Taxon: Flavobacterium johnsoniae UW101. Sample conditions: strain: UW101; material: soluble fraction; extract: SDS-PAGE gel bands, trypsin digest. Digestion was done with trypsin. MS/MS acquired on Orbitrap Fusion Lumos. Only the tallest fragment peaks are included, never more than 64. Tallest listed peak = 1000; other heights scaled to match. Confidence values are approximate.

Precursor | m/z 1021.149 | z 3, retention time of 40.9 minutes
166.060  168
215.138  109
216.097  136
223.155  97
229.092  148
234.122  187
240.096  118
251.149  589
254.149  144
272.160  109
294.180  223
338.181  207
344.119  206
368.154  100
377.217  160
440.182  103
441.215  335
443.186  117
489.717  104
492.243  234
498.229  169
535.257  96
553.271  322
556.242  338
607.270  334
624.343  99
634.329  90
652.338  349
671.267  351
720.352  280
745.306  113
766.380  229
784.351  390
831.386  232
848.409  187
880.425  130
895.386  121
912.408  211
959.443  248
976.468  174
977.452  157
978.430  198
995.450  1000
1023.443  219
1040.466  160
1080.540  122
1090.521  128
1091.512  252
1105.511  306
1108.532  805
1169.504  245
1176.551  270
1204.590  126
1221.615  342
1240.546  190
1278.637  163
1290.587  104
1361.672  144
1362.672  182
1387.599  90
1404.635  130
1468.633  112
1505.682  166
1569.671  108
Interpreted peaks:
294.18: y2 +FK
441.22: y3 +M[Oxidation]
556.24: y4 +D
671.27: y5 +D
784.35: y6 +L
912.41: y7 +Q
1040.47: y8 +Q
1169.50: y9 +E
1240.55: y10 +A
1468.63: y12 +NN
1569.67: y13 +T
977.45: y17²⁺
1091.51: y19²⁺ +DL
251.15: b2 +IH
338.18: b3 +S
553.27: b5 +SQ
652.34: b6 +V
766.38: b7 +N
880.43: b8 +N
995.45: b9 +D
498.23: b9²⁺
1108.53: b10 +L
1221.62: b11 +L
1278.64: b12 +G
377.22: y3-CH4SO
492.24: y4-CH4SO
607.27: y5-CH4SO
720.35: y6-CH4SO
848.41: y7-CH4SO
895.39: y7-NH3
976.47: y8-CH4SO
1023.44: y8-NH3
1105.51: y9-CH4SO
1176.55: y10-CH4SO
1290.59: y11-CH4SO
1404.64: y12-CH4SO
1505.68: y13-CH4SO
535.26: b5-H2O
634.33: b6-H2O
978.43: b9-NH3
489.72: b9-NH3²⁺
1090.52: b10-H2O
1204.59: b11-NH3
1361.67: b13-H2O
223.16: a2
624.34: a6
1080.54: a10
215.14: int. TL
216.10: int. SQ
229.09: int. NN
254.15: int. LGT-H2O
272.16: int. LGT
344.12: int. NND
443.19: int. VNND
1362.67: b13-H2O M+1
Sequences that fit:
1. IHSSQVNNDLLGTLTNNAEQQLDDM[Oxidation]FK, very strong
Modifications: oxidation on M25 | Elemental formula: C128H205N37O48S | Calculated mass: 3060.4458 Da | Explained intensity: 90% | Backbone bonds with an ion: 21 of 26 | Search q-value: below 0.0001 | From protein: 3,4-dihydroxy-2-butanone 4-phosphate synthase (ribB, A5FI32) | Position in protein: 258-284 | Order not shown by the fragments: I1-H2, S4-Q5, T13-L14, F26-K27